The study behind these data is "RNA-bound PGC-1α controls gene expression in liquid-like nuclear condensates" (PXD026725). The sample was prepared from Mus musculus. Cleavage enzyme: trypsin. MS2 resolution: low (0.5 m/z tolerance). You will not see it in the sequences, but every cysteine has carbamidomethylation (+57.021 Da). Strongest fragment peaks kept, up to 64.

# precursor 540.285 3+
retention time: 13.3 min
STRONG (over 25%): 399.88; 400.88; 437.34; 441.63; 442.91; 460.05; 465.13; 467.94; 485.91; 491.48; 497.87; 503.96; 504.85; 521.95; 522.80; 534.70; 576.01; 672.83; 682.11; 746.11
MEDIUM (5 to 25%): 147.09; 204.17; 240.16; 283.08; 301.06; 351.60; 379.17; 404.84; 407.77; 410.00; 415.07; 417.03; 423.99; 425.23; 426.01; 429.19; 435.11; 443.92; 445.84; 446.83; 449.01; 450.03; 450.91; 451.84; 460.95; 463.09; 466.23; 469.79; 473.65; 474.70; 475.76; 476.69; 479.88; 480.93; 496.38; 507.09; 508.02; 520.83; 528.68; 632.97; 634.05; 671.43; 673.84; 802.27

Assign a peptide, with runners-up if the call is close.
KKPDSDTSQKASAAGK (confidence 99%)

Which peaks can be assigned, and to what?
y1 147.09
y2 204.17
b2-NH3 240.16
y15(3+) 497.87
precursor-H2O(3+) 534.70
y12(2+) 576.01
b6 671.43
b13(2+) 672.83
y14(2+) 682.11
y15(2+) 746.11

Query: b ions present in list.
b6 and b13.